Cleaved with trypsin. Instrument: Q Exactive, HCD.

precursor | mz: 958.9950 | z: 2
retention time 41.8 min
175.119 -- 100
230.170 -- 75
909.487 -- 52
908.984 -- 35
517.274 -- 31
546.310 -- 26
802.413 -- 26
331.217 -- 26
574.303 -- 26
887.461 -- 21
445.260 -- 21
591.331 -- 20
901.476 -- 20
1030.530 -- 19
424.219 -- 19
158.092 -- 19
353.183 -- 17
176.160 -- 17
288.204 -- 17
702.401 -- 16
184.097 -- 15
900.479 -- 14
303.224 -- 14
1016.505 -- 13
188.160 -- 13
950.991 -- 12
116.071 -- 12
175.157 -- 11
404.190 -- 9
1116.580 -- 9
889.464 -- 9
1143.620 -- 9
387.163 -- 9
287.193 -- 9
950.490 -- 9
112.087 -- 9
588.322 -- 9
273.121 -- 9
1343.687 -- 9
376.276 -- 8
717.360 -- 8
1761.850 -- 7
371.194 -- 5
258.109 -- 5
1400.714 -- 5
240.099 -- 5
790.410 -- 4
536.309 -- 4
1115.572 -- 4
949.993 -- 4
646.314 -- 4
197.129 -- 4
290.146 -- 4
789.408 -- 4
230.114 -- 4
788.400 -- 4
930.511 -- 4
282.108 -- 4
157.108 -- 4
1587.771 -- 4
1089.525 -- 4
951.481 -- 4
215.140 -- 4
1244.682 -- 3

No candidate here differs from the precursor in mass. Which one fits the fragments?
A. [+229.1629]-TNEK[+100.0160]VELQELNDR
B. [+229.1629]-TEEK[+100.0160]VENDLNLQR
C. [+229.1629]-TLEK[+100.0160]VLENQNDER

Selected: A, [+229.1629]-TNEK[+100.0160]VELQELNDR. b and y ions matched to peaks: 17 for A, 2 for B and 2 for C.

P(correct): 0.90
Fragment ions: y1 (175.119), y2 (290.146), y3 (404.190), y4 (517.274), y5 (646.314), y7 (887.461), y8 (1016.505), y9 (1115.572), y10 (1343.687), b1 (331.217), b2 (445.260), b3 (574.303), b4 (802.413), b5 (901.476), b6 (1030.530), b7 (1143.620), b9 (1400.714), y1-H2O (157.108), y1-NH3 (158.092), y2-NH3 (273.121), y3-NH3 (387.163), a1 (303.224), a3 (546.310), p-H2O²⁺ (949.993), p-NH3²⁺ (950.490), int QE-CO (230.114), int QE-H2O (240.099), int QE (258.109), int ELQ-H2O (353.183), int ELQ (371.194), R-NH3 immonium (112.087), intact tag (230.170), p-NH3²⁺ M+1 (950.991)